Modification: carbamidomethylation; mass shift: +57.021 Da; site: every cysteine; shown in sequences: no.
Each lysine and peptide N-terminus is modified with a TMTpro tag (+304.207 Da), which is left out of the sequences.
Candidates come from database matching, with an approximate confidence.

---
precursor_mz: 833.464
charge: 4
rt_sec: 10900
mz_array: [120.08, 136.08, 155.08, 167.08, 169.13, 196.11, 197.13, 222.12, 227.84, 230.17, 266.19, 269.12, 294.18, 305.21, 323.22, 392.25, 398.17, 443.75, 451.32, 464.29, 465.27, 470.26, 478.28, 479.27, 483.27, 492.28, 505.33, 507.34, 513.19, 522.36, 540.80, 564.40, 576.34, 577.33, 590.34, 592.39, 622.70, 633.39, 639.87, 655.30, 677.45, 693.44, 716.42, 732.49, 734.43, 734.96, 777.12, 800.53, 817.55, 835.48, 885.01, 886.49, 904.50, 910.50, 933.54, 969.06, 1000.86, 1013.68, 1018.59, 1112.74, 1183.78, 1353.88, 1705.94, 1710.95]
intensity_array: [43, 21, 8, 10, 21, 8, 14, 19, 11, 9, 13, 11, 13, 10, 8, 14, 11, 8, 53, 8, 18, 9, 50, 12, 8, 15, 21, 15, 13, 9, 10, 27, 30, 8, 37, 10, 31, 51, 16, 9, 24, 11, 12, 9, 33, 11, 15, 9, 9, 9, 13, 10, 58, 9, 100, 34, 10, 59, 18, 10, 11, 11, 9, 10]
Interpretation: SLQTTS[Phospho]PPVVAPGNEN[Deamidated]GLAVPVPLRK
P(correct): 0.90
Alternative assignments: none
Mods: phosphorylation on S6 and deamidation on N16; Molecular formula: C133[13C]14H247N34[15N]4O46P; Protein: Serine/threonine-protein kinase 10 (STK10, O94804); Residues: 387-412; Taxon: Homo sapiens; Neutral mass: 3329.827 Da
Peak assignments:
933.54  y15^2+
1013.68  y6
904.50  b6-H3PO4
451.32  y1
633.39  b3
969.06  y16^2+
734.43  b4
622.70  y15^3+
677.45  y10^2+
505.33  b2
169.13  int. PV-CO
1018.59  y17^2+
507.34  y6^2+
777.12  y20^3+
392.25  b1
197.13  int. PV
294.18  int. PPV
513.19  int. PGNEN[Deamidated]
885.01  y14^2+
716.42  b4-H2O
1353.88  y10
398.17  int. PGNE
1183.78  y8
269.12  int. PGN
734.96  y11^2+
592.39  y8^2+
305.21  tag ion
1112.74  y7
800.53  y4-NH3
817.55  y4
835.48  b5
155.08  int. PG
464.29  int. PPVVA

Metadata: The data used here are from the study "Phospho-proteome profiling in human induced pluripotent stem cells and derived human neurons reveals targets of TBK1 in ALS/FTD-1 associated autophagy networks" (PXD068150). The sample under study is from Homo sapiens. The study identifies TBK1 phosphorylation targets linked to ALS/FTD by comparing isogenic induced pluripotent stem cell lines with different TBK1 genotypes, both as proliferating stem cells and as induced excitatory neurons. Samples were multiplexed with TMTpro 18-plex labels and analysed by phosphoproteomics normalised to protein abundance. The sample: method: TMTpro 18-plex, Orbitrap HCD MS2. The digest was prepared with trypsin. Peptide fragmentation: HCD.